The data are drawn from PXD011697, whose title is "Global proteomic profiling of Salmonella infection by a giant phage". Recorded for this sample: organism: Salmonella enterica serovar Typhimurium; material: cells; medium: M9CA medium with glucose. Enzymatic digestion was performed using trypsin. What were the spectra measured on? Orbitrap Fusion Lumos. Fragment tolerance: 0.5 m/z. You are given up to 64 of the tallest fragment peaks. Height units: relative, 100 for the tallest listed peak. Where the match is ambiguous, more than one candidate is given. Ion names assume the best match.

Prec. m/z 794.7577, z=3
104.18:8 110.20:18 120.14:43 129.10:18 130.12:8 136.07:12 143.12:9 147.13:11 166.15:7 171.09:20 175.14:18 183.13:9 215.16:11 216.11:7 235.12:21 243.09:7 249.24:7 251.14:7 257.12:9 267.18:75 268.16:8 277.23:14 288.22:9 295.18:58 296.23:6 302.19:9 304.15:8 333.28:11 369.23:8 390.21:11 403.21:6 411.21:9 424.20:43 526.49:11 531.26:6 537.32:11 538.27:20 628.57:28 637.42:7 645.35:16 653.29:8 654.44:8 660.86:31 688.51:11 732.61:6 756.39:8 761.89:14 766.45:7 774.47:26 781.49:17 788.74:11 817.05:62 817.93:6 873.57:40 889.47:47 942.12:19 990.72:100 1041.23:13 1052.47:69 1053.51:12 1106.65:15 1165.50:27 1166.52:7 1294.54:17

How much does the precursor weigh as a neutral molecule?
Multiplying (m/z − 1.00728) by 3 gives a neutral mass of 2381.251 Da.

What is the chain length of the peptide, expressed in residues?
22 residues.

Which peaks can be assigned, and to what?
y1 = 175.14 | y4 = 538.27 | y5 = 653.29 | y6 = 766.45 | y14^2 = 781.49 | y15^2 = 817.05 | y16^2 = 873.57 | y17^2 = 942.12 | y17^3 = 628.57 | y18^2 = 990.72 | y18^3 = 660.86 | y19^2 = 1041.23 | y20^2 = 1106.65 | y21^3 = 761.89 | b2 = 171.09 | b3 = 302.19 | b4 = 403.21 | a2 = 143.12 | b20-H2O^2 or b20-NH3^2 = 1052.47 | prec-H2O^3 = 788.74 | imm M = 104.18 | imm H = 110.20 | imm Y = 136.07

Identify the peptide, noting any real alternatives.
VAMTPHIAAVTRPAEAIDYISR
Assignment confidence: firm, 99%

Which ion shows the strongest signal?
m/z 990.72 is identified as y18^2, representing the last 18 residues (PHIAAVTRPAEAIDYISR), charge 2+.

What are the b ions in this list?
b2, b3 and b4.